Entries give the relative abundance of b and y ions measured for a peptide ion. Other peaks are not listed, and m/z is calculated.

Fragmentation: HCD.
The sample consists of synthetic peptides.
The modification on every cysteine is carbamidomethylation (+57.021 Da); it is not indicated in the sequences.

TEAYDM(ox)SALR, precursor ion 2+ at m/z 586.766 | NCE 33
175.119	219	y1+
231.098	999	b2+
288.203	71	y2+
302.135	307	b3+
354.671	53	y6++
436.203	95	y7++
446.272	170	y4+
593.308	214	y5+
708.334	395	y6+
871.398	407	y7+
942.435	794	y8+

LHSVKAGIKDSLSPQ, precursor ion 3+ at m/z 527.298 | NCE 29
147.076	150	y1+
244.129	999	y2+
251.150	376	b2+
318.695	6	b6++
331.161	77	y3+
338.182	48	b3+
403.748	3	b8++
437.251	31	b4+
444.245	7	y4+
467.795	8	b9++
525.309	13	b10++
531.277	35	y5+
565.346	11	b5+
568.825	47	b11++
572.322	14	y11++
621.856	4	y12++
625.367	58	b12++
636.383	13	b6+
665.372	63	y13++
668.883	368	b13++
693.404	12	b7+
717.409	12	b14++
733.902	12	y14++
774.399	9	y7+
806.488	30	b8+
887.483	7	y8+
934.583	4	b9+
944.505	6	y9+
1015.542	6	y10+
1136.642	6	b11+

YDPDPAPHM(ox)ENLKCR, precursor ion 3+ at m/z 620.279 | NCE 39
175.119	177	y1+
279.098	186	b2+
335.150	144	y2+
463.245	143	y3+
483.728	61	y7++
552.258	403	y8++
576.329	90	y4+
600.784	999	y9++
636.303	102	y10++
684.829	377	y11++
690.372	184	y5+
819.414	279	y6+
966.450	204	y7+
1103.508	59	y8+
1200.561	106	y9+